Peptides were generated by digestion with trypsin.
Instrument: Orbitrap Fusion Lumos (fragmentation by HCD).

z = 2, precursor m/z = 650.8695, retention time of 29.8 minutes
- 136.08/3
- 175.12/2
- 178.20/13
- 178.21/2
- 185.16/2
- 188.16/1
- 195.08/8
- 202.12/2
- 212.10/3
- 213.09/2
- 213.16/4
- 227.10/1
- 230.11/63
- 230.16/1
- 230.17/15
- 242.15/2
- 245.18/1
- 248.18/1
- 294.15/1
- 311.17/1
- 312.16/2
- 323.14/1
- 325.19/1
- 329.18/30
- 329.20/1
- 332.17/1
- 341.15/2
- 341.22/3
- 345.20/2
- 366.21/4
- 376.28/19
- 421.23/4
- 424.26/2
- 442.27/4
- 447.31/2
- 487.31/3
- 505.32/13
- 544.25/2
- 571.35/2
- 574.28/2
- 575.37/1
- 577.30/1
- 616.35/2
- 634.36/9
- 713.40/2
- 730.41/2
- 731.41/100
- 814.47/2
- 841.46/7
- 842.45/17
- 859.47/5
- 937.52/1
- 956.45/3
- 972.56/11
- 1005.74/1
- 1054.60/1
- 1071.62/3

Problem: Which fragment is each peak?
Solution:
731.41	y4
230.11	b2
329.18	b3
376.28	y1
842.45	y5-NH3
230.17	cleaved tag
505.32	y2
972.56	y6
634.36	y3
841.46	y5-H2O
859.47	y5
442.27	b4
213.16	internal VL
421.23	y5-H2O²⁺
366.21	y4²⁺
1071.62	y7
341.22	internal QVL
212.10	b2-H2O
487.31	y2-H2O
242.15	internal LQ
185.16	internal VL-CO
312.16	b3-NH3
202.12	a2
713.40	y4-H2O
213.09	b2-NH3
424.26	b4-H2O
616.35	y3-H2O
311.17	b3-H2O
1054.60	y7-NH3
227.10	internal PE

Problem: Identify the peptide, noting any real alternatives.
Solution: TQVLQPEEK[TMT6plex] (0.99)

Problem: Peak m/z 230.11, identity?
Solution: m/z 230.11 is assigned as b2, that is, the first 2 residues (TQ), charge 1+.

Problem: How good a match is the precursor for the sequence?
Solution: Using the theoretical m/z of 650.8691, one obtains an error of +0.6 ppm.